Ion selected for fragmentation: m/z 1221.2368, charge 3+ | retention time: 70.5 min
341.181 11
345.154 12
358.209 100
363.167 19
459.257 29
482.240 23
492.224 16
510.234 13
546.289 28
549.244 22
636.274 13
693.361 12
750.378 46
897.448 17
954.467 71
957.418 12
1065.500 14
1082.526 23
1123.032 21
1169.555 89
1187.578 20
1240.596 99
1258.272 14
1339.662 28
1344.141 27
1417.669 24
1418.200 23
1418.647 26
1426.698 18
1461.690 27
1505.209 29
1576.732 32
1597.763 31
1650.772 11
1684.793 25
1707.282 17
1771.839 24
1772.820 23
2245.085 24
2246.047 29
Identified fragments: 358.209 = y3, 1240.596 = y12, 1169.555 = y11, 954.467 = y9, 750.378 = y7, 1576.732 = y33^2, 1597.763 = y17, 459.257 = y4, 1339.662 = y13, 546.289 = y5, 1344.141 = y28^2, 1684.793 = y18, 1417.669 = y29^2, 1771.839 = y19, 482.240 = a5, 1082.526 = y10, 549.244 = b6-H2O, 1123.032 = y24^2, 363.167 = b4, 1426.698 = y14, 897.448 = y8, 1707.282 = y36^2, 492.224 = b5-H2O, 1065.500 = y10-NH3, 510.234 = b5, 636.274 = b7-H2O, 693.361 = y6, 957.418 = b10-H2O, 345.154 = b4-H2O, 341.181 = y3-NH3
Ranking:
- TFGGFGSSSFGEQKPAGTFSSGGGSVASQGFGFSTPNK (99%)
Modifications: none | Formula: C162H233N43O55 | Mass error: +3.5 ppm | Share of listed intensity explained: 80% | Backbone bonds with an ion: 21 of 37 | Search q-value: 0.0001 | Source protein: Nuclear pore complex protein Nup214 (Nup214, Q80U93) | Species: Mus musculus

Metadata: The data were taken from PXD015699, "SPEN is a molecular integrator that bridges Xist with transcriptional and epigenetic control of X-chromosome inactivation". The sample comes from Mus musculus. Sample details: material: nuclear extract; extract: GFP-trap immunoprecipitate. The enzyme used for digestion was trypsin. Instrument and fragmentation method: Q Exactive HF-X, HCD.